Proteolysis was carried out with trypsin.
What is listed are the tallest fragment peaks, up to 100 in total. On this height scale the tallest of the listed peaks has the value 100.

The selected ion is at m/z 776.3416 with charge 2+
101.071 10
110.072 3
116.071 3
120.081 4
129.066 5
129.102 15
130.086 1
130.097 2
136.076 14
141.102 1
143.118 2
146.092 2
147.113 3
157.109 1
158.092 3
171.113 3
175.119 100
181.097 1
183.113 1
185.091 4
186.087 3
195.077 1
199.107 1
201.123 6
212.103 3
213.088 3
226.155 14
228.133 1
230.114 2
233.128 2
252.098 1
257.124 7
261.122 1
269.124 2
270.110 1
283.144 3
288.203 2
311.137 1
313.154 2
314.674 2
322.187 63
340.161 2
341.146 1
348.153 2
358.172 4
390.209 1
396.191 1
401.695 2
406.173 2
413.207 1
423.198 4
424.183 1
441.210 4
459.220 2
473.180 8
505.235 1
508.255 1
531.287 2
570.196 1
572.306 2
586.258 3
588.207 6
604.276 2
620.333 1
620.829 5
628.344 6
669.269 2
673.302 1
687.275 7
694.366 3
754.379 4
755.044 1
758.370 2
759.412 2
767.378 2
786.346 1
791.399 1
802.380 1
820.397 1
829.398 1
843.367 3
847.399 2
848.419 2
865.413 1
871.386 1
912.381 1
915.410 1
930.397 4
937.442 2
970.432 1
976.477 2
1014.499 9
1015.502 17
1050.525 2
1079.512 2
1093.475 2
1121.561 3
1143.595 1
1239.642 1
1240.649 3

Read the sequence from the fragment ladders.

Precursor: m/z 776.3416; charge: 2+; neutral mass: 1550.669 Da.

Here is the y series, read from the C-terminus and starting from water plus a proton (19.018):
y1 175.119: +156.101 = R
y2 322.187: +147.068 = F
y3 473.180: +150.993 = C(+47.98)
y4 588.207: +115.027 = D
y5 687.275: +99.068 = V
y6 786.346: +99.071 = V
y7 843.367: +57.021 = G
y8 930.397: +87.030 = S
Beyond the last y ion, up to the whole peptide (MH+): 621.28 = an unresolved gap

Reading the b ions from the N-terminus, with a proton (1.007) as the start:
b ion 129.066: +128.059 = a gap, perhaps Q, or A + G
b ion 257.124: +128.058 = Q
b ion 358.172: +101.048 = T
b ion 459.220: +101.048 = T
b ion 865.413: +406.193 = an unresolved gap

Between the cleavages of b 459.220 and y 930.397, by the precursor mass: 163.07 = Y

Combined: {128.059}QTTYSGVVDC[+47.9847]FR. These steps give only the mass of each gap.

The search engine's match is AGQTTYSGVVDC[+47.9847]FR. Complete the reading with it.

Gap 128.059 -> AG (128.059)
Peptide mass: 1550.667 Da (calculated).

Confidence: 90%
Fragment matches: 175.119 (y1); 322.187 (y2); 136.076 (imm(Y)); 101.071 (a2); 473.180 (y3); 687.275 (y5); 257.124 (b3); 588.207 (y4); 129.066 (b2); 441.210 (b5-H2O); 358.172 (b4); 120.081 (imm(F)); 930.397 (y8); 212.103 (int. QT-H2O); 158.092 (y1-NH3); 186.087 (int. GQ); 843.367 (y7); 230.114 (int. QT); 669.269 (y5-H2O); 340.161 (b4-H2O); 604.276 (b6-H2O); 847.399 (b9-H2O); 459.220 (b5); 570.196 (y4-H2O); 786.346 (y6); 912.381 (y8-H2O); 865.413 (b9); 341.146 (b4-NH3); 157.109 (y1-H2O)